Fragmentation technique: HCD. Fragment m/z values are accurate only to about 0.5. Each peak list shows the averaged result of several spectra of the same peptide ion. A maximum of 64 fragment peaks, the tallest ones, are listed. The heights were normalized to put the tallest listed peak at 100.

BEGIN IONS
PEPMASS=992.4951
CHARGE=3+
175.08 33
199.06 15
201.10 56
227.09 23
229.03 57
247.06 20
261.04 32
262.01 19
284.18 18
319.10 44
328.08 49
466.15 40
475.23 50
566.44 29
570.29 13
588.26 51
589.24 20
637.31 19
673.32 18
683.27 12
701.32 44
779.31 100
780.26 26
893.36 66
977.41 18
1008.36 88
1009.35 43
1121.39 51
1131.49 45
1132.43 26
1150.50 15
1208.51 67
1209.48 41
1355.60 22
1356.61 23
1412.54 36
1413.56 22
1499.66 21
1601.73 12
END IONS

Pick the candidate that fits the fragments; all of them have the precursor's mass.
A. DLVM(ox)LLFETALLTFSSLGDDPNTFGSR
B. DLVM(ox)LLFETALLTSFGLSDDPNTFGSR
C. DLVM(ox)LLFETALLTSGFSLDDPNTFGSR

C, i.e. DLVM(ox)LLFETALLTSGFSLDDPNTFGSR. Matched b and y fragment ions: 14 for A, 16 for B and 18 for C.

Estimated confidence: very strong
Marked peaks: 175.08 y(1), 201.10 a(2), 229.03 b(2), 284.18 y(5)++, 319.10 y(3), 328.08 b(3), 466.15 y(4), 475.23 b(4), 570.29 b(5)-H2O, 588.26 b(5), 589.24 b(5) isotope, 673.32 a(6), 683.27 b(6)-H2O, 701.32 b(6), 893.36 y(8), 977.41 b(8), 1008.36 y(9), 1009.35 y(9) isotope, 1121.39 y(10), 1131.49 b(10)-H2O, 1132.43 b(10)-H2O isotope, 1208.51 y(11), 1209.48 y(11) isotope, 1355.60 y(12), 1356.61 y(12) isotope, 1412.54 y(13), 1413.56 y(13) isotope, 1499.66 y(14)